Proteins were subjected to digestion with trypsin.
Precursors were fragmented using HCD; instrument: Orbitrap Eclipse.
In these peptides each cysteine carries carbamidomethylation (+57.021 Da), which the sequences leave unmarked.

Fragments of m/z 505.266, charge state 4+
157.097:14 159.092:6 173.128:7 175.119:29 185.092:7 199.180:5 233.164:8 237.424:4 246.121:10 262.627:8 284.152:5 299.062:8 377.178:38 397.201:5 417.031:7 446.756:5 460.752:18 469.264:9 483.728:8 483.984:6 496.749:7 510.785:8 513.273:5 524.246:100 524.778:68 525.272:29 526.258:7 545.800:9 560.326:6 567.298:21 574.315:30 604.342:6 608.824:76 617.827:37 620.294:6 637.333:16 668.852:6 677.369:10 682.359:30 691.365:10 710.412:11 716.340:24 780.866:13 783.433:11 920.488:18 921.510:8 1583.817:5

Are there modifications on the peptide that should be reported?
Modifications to report: none.

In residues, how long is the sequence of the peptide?
17 amino acid residues.

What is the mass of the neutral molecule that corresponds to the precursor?
A neutral mass of 2017.035 Da follows from (m/z − 1.00728) × 4.

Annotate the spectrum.
175.119 y1 +R, 377.178 y3 +SD, 524.246 y4 +F, 262.627 y4^2+, 637.333 y5 +L, 783.433 b7, 920.488 b8 +H, 460.752 b8^2+, 524.778 b9^2+ +Q, 574.315 b10^2+ +V, 617.827 b11^2+ +S, 691.365 b12^2+ +F, 608.824 b11-H2O^2+, 682.359 b12-H2O^2+, 173.128 a2

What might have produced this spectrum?
SLRPESLHQVSFLFSDR
P(correct): 99%